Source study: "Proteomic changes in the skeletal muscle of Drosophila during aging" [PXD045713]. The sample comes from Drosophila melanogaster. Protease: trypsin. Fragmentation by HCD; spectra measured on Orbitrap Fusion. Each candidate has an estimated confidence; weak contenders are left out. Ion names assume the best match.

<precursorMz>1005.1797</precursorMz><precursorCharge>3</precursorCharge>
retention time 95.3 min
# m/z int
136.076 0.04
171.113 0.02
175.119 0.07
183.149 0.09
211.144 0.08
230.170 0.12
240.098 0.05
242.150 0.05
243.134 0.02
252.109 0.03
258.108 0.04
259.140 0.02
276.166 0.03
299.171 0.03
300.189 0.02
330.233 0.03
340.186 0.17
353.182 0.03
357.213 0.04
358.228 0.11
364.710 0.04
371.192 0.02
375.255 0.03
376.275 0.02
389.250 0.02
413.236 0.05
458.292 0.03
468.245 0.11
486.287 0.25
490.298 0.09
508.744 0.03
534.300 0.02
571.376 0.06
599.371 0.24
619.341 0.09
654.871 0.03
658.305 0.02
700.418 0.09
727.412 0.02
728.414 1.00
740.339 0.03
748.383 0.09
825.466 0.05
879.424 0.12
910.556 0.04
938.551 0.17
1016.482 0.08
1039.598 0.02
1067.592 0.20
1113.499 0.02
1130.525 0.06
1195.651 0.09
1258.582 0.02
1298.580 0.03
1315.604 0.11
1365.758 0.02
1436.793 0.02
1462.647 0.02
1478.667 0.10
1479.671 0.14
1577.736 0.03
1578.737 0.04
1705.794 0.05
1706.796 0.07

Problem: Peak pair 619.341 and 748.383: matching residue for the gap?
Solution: The gap equals 129.042 and corresponds to glutamate (E), which has a residue mass of 129.043.

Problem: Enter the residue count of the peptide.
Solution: 24 residues.

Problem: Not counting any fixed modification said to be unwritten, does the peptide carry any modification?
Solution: Yes, modified as follows: a TMT 6/10/11-plex tag on the N-terminus.

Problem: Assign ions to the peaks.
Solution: 175.119 [y1 +R], 276.166 [y2 +T], 389.250 [y3 +L], 490.298 [y4 +T], 619.341 [y5 +E], 748.383 [y6 +E], 879.424 [y7 +M], 1016.482 [y8 +H], 508.744 [y8^2+], 1130.525 [y9 +N], 1258.582 [y10 +Q], 1315.604 [y11 +G], 658.305 [y11^2+], 1478.667 [y12 +Y], 1577.736 [y13 +V], 1705.794 [y15 +GA], 358.228 [b1 +(tmt)-Q], 486.287 [b2 +Q], 599.371 [b3 +L], 728.414 [b4 +E], 825.466 [b5 +P], 938.551 [b6 +L], 1067.592 [b7 +E], 1195.651 [b8 +Q], 1365.758 [b10 +LG], 1436.793 [b11 +A], 259.140 [y2-17], 1113.499 [y9-17], 1298.580 [y11-17], 330.233 [a1], 458.292 [a2], 571.376 [a3], 700.418 [a4], 910.556 [a6], 1039.598 [a7], 171.113 [int. LG], 183.149 [int. PL-28], 211.144 [int. PL], 240.098 [int. EQ-18], 242.150 [int. QL], 243.134 [int. LE], 252.109 [int. NH], 258.108 [int. EQ], 299.171 [int. QLG], 340.186 [int. LEP], 353.182 [int. QLE-18], 371.192 [int. QLE], 468.245 [int. QLEP], 136.076 [imm. Y], 230.170 [tag ion], 1479.671 [y12 isotope], 1578.737 [y13 isotope], 1706.796 [y15 isotope]

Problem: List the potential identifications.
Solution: {"(tmt)-QQLEPLEQLGAVYGQNHMEETLTR": "99%"}